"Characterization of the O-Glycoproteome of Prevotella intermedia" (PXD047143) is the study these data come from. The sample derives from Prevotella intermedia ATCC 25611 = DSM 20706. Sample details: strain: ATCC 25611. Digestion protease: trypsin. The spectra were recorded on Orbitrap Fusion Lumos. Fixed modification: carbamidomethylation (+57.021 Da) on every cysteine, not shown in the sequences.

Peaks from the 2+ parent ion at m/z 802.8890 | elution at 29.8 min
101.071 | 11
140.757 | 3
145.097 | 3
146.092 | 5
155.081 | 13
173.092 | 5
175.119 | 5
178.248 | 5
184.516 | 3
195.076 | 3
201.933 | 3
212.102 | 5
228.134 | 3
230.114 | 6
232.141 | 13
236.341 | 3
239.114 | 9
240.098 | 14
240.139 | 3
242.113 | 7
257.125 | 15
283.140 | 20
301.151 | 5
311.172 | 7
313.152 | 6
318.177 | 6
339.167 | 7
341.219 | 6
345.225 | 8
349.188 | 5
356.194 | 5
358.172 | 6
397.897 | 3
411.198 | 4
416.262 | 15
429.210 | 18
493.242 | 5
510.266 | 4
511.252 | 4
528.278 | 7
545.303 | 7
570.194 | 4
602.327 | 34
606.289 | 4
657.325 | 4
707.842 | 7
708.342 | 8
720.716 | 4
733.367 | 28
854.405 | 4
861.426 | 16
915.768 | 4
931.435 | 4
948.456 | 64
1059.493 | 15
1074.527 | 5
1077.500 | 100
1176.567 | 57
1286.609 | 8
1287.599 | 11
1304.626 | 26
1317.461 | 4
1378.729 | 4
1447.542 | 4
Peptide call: ATQQVESQMGEALGR
Estimated confidence: 99%
Formula: C64H109N21O25S
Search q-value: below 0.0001
Neutral mass: 1603.763 Da
Peak annotations: Q immonium 101.071, a2 145.097, b2-H2O 155.081, b2 173.092, y1 175.119, int. TQ-H2O 212.102, int. QV 228.134, int. TQ 230.114, y2 232.141, int. QQ 257.125, b3-H2O 283.140, b3 301.151, y3 345.225, int. QQV 356.194, int. TQQ 358.172, b4-H2O 411.198, y4 416.262, b4 429.210, b5-H2O 510.266, b5-NH3 511.252, b5 528.278, y5 545.303, y6 602.327, b6 657.325, y13-H2O++ 707.842, y13-H2O++ isotope 708.342, y7 733.367, b8-H2O 854.405, y8 861.426, y9-NH3 931.435, y9 948.456, y10-H2O 1059.493, y10 1077.500, y11 1176.567, y12-H2O 1286.609, y12-NH3 1287.599, y12 1304.626